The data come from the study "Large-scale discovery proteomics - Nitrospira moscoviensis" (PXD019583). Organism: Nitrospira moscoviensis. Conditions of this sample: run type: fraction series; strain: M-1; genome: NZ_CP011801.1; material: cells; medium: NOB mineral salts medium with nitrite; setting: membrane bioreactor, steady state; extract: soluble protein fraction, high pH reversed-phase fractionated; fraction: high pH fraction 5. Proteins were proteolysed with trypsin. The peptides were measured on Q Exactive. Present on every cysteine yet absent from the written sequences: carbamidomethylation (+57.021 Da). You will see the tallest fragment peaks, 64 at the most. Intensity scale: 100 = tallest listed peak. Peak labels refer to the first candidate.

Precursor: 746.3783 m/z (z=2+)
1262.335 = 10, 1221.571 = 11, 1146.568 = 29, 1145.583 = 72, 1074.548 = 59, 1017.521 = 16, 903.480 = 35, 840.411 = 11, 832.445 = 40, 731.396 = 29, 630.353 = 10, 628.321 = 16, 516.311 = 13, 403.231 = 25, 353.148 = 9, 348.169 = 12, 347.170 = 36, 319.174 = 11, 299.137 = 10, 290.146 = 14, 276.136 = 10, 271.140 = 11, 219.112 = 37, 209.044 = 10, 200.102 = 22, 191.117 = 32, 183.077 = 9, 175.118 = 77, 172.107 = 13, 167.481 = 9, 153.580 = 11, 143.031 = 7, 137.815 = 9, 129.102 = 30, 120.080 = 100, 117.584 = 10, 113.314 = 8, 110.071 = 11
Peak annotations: 175.118 y1+ +R, 290.146 y2+ +D, 403.231 y3+ +L, 516.311 y4+ +I, 630.353 y5+ +N, 731.396 y6+ +T, 832.445 y7+ +T, 903.480 y8+ +A, 1017.521 y9+ +N, 1074.548 y10+ +G, 1145.583 y11+ +A, 219.112 b2+ +FA, 347.170 b3+ +Q, 628.321 y12-H2O++, 191.117 a2+, 319.174 a3+, 172.107 int AQ-CO, 200.102 int AQ, 271.140 int AQA, 120.080 imm. F
Peptide: FAQAGNATTNILDR
Chance of being right: 0.99
Mods: none
Theoretical neutral mass: 1490.7478 Da
Precursor mass error: -3.8 ppm
Bonds covered: 12 of 13
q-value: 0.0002
Species: Nitrospira moscoviensis
Observed mass: 1490.742 Da
Residues the ladder does not order: F1-A2